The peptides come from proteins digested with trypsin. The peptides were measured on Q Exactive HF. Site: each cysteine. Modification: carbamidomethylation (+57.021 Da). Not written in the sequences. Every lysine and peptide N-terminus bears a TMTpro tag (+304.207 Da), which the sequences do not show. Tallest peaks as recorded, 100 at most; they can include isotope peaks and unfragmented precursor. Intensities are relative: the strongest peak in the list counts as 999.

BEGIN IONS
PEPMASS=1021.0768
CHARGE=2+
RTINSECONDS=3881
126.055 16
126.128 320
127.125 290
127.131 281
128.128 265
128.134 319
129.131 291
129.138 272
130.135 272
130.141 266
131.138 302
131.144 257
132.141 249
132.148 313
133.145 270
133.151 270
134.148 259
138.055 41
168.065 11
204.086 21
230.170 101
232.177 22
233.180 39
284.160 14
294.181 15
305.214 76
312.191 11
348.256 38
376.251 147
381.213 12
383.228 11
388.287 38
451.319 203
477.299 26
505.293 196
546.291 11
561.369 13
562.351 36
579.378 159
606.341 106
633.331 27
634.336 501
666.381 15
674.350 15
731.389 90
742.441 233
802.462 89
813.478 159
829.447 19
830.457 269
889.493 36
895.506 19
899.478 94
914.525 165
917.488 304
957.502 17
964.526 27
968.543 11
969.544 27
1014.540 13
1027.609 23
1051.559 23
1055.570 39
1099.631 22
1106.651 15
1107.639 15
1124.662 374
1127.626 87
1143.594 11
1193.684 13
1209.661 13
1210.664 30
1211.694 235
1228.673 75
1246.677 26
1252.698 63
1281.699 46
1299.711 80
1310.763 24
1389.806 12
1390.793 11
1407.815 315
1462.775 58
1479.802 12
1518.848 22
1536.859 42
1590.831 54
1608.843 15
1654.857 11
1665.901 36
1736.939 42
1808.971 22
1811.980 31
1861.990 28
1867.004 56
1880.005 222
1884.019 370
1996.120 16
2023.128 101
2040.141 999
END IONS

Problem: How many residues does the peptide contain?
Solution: It has 13 residues.

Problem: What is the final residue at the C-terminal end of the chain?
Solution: Lysine (K).

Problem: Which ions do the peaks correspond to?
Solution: y1 +K = 451.319 | y2 +Q = 579.378 | y3 +Y = 742.441 | y4 +A = 813.478 | y5 +T = 914.525 | y6 +L = 1027.609 | y7 +P = 1124.662 | y8 +S = 1211.694 | y9 +V = 1310.763 | y10 +P = 1407.815 | y11 +E = 1536.859 | y12 +E = 1665.901 | b1 +A = 376.251 | b2 +E = 505.293 | b3 +E = 634.336 | b4 +P = 731.389 | b5 +V = 830.457 | b6 +S = 917.488 | b7 +P = 1014.540 | b8 +L = 1127.626 | b9 +T = 1228.673 | b10 +A = 1299.711 | b11 +Y = 1462.775 | b12 +Q = 1590.831 | y2-H2O = 561.369 | y2-NH3 = 562.351 | y7-H2O = 1106.651 | y7-NH3 = 1107.639 | y8-H2O = 1193.684 | y10-H2O = 1389.806 | y11-H2O = 1518.848 | b6-H2O = 899.478 | b9-H2O = 1210.664 | b10-H2O = 1281.699 | a1 = 348.256 | a2 = 477.299 | a5 = 802.462 | a6 = 889.493 | a8 = 1099.631 | int PVS = 284.160 | int PLT-H2O = 294.181 | int PLT = 312.191 | int PVSP = 381.213 | int PLTA = 383.228 | int PLTAY = 546.291 | int PLTAYQ = 674.350 | intact tag = 305.214 | reporter = 126.128 | reporter = 127.125 | reporter = 127.131 | reporter = 128.128 | reporter = 128.134 | reporter = 129.131 | reporter = 129.138 | reporter = 130.135 | reporter = 130.141 | reporter = 131.138 | reporter = 131.144 | reporter = 132.141 | reporter = 132.148 | reporter = 133.145 | reporter = 133.151 | reporter = 134.148

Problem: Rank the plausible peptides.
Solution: AEEPVSPLTAYQK
Estimated confidence: secure, 99%